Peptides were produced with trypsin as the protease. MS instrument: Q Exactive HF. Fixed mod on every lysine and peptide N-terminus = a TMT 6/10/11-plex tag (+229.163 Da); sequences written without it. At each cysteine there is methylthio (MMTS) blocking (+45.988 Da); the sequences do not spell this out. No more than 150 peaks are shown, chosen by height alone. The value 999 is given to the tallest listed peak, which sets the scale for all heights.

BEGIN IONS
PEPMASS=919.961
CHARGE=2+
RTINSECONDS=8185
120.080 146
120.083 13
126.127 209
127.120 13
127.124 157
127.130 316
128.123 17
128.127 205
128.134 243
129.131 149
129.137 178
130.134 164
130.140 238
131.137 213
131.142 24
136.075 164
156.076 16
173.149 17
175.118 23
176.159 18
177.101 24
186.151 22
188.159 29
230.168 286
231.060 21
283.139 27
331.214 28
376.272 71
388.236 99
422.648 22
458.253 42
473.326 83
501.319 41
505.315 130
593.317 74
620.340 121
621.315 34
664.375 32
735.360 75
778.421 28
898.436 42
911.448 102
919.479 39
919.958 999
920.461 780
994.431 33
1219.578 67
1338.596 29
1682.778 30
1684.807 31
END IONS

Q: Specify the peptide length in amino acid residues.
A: Its length is 11 residues.

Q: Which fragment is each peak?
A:
y1 376.272
y2 505.315
y3 620.340
y4 735.360
y5 898.436
y8 1338.596
b1 331.214
b2 388.236
b3 501.319
b4 664.375
b5 778.421
b8 1219.578
a3 473.326
precursor-17^2 911.448
precursor^2 919.958
int(DD) 231.060
imm. Y 136.075
intact tag 230.168
reporter ion 126.127
reporter ion 127.120
reporter ion 127.124
reporter ion 127.130
reporter ion 128.123
reporter ion 128.127
reporter ion 128.134
reporter ion 129.131
reporter ion 129.137
reporter ion 130.134
reporter ion 130.140
reporter ion 131.137
reporter ion 131.142
precursor^2 iso1 920.461

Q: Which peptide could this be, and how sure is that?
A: TGLYNYYDDEK
Probability: 0.99
Competing matches: none

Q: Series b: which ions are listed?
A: b1, b2, b3, b4, b5 and b8.

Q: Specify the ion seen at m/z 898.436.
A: m/z 898.436 is labelled y5, which refers to the last 5 residues (YDDEK), charge 1+.